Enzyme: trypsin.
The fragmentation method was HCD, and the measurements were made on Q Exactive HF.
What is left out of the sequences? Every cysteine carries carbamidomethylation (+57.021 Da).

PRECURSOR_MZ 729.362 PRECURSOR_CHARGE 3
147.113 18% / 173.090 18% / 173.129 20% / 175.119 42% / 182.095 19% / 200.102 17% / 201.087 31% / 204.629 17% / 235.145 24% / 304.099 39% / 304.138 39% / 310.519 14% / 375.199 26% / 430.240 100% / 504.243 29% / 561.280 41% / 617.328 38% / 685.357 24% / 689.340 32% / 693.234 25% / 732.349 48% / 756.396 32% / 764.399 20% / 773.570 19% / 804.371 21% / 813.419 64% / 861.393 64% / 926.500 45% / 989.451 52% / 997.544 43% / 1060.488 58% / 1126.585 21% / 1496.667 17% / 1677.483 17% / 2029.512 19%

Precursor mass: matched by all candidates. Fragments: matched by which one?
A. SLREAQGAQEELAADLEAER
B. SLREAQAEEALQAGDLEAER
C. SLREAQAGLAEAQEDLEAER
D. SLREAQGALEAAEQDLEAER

C, which is SLREAQAGLAEAQEDLEAER. Matching b and y ions: 7 for A, 7 for B, 14 for C and 11 for D.

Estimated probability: 0.99
Annotation: 173.090 is EA-CO internal, 173.129 is a2+, 175.119 is y1+, 200.102 is AQ internal, 201.087 is EA internal, 375.199 is y3+, 504.243 is y4+, 617.328 is y5+, 685.357 is b6+, 732.349 is y6+, 756.396 is b7+, 813.419 is b8+, 861.393 is y7+, 926.500 is b9+, 989.451 is y8+, 997.544 is b10+, 1060.488 is y9+, 1126.585 is b11+